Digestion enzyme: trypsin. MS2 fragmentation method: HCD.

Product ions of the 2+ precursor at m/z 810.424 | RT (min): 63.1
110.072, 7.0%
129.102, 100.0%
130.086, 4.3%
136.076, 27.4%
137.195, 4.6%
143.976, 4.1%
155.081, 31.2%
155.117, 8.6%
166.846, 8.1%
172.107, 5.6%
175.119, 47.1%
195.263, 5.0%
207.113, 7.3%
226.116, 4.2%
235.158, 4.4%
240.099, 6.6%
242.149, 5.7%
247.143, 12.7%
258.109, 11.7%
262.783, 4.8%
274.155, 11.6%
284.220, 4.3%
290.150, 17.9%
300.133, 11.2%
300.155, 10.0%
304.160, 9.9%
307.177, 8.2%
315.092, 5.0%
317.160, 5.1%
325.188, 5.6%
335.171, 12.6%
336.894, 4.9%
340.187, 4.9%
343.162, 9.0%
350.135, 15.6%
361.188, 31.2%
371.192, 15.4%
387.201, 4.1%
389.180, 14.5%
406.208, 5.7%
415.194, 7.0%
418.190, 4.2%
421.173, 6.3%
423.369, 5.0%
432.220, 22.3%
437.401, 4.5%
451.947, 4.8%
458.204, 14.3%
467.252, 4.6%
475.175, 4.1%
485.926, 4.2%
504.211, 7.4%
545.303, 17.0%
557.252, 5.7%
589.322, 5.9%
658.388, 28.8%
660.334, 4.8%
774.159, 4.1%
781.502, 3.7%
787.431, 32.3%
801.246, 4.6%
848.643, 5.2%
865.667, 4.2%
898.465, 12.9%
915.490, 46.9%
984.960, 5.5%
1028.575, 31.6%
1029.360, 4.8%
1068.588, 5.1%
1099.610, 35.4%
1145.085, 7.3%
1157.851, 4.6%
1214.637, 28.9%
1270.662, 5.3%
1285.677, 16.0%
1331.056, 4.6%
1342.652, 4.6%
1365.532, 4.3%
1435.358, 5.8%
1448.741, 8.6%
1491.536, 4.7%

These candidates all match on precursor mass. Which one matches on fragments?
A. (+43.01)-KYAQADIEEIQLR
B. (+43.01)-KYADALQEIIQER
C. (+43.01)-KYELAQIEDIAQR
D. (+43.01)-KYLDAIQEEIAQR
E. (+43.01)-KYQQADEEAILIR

Option B: (+43.01)-KYADALQEIIQER. How many b and y ions match? 9 for A, 15 for B, 5 for C, 5 for D and 6 for E.

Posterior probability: 99%
Peak assignments:
136.076: Imm-Y
172.107: b1+
175.119: y1+
240.099: int(QE-H2O)
242.149: int(LQ)
258.109: int(QE)
300.155: int(DAL)
304.160: y2+
307.177: a2+
317.160: b2-H2O+
335.171: b2+
350.135: int(YAD)
371.192: int(LQE)
389.180: b3-NH3+
406.208: b3+
415.194: y3-NH3+
421.173: int(YADA)
432.220: y3+
504.211: b4-NH3+
545.303: y4+
658.388: y5+
787.431: y6+
898.465: y7-NH3+
915.490: y7+
1028.575: y8+
1099.610: y9+
1214.637: y10+
1285.677: y11+
1448.741: y12+